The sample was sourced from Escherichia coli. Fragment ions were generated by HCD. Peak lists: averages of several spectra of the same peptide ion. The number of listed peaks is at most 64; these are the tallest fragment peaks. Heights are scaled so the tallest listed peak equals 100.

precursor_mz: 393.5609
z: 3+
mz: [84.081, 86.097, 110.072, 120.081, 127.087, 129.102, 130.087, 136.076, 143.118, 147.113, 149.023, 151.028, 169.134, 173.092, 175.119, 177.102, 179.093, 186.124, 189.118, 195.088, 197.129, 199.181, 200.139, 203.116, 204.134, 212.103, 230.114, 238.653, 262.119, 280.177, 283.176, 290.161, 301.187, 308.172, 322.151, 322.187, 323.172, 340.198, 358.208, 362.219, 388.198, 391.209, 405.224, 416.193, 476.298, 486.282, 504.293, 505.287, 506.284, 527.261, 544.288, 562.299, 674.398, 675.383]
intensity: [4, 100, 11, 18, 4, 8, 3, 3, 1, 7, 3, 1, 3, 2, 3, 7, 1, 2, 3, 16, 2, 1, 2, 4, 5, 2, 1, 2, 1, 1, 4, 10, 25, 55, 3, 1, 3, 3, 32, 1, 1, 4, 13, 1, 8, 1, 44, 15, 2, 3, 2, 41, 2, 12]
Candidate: HGIPVIGFGPGK (0.99)
Mods: none; Molecular formula: C56H87N15O13; Calculated monoisotopic mass: 1177.6608 Da; Matched intensity: 86%; Backbone bonds with an ion: 10 of 11; Protein: Uncharacterized protein YgeY (ygeY, P65807); Protein positions: 358-369; Organism: Escherichia coli
Interpreted peaks: 147.11 -> y1 +K, 204.13 -> y2 +G, 301.19 -> y3 +P, 358.21 -> y4 +G, 562.30 -> y6 +GF, 675.38 -> y7 +I, 195.09 -> b2 +HG, 308.17 -> b3 +I, 405.22 -> b4 +P, 203.12 -> b4++, 504.29 -> b5 +V, 674.40 -> b7 +IG, 129.10 -> y1-H2O, 130.09 -> y1-NH3, 186.12 -> y2-H2O, 283.18 -> y3-H2O, 340.20 -> y4-H2O, 290.16 -> b3-H2O, 486.28 -> b5-H2O, 280.18 -> a3, 476.30 -> a5, 169.13 -> PV-CO internal, 197.13 -> PV internal, 212.10 -> GPG internal, 262.12 -> GFG internal, 84.08 -> imm(K-NH3), 86.10 -> imm(L/I), 110.07 -> imm(H), 120.08 -> imm(F)